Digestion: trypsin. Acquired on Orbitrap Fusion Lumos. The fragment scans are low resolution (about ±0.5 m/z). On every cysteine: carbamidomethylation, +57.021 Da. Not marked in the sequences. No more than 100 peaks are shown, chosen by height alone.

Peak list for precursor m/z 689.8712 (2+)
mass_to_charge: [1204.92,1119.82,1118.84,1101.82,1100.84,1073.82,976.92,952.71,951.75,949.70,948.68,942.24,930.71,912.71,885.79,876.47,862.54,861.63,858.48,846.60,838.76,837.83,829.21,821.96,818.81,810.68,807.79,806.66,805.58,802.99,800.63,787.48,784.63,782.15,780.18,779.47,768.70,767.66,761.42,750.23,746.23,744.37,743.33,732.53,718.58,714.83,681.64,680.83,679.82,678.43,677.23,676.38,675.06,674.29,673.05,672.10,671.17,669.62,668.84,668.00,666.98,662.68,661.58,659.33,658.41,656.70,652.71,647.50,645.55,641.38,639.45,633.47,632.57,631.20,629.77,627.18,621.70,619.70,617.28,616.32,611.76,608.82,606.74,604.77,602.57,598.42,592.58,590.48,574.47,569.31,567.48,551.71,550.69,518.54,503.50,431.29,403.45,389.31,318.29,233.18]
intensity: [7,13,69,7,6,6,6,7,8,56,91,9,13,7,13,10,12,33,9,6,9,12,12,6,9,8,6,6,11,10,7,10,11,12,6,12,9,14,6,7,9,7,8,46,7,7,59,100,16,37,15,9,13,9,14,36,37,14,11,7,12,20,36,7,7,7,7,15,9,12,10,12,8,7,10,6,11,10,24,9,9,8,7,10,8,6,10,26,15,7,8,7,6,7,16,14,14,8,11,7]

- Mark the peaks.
  - b3, 318.29
- y3, 389.31
- a4, 403.45
- y4, 503.50
- b5, 518.54
- y5, 574.47
- b6, 647.50
- y6, 661.58
- y6+i, 662.68
- precursor-H2O^2, 680.83
- b7, 718.58
- y7, 732.53
- b8-H2O, 787.48
- b8, 805.58
- b8+i, 806.66
- y8, 861.63
- y8+i, 862.54
- b9, 876.47
- y9, 948.68
- y9+i, 949.70
- b11-H2O, 1073.82
- y11-H2O, 1100.84
- y11-NH3, 1101.82
- y11, 1118.84
- y11+i, 1119.82
- b12, 1204.92

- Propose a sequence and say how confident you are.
  FIGLSEASANTIR
P(correct): 0.99
Also possible: none found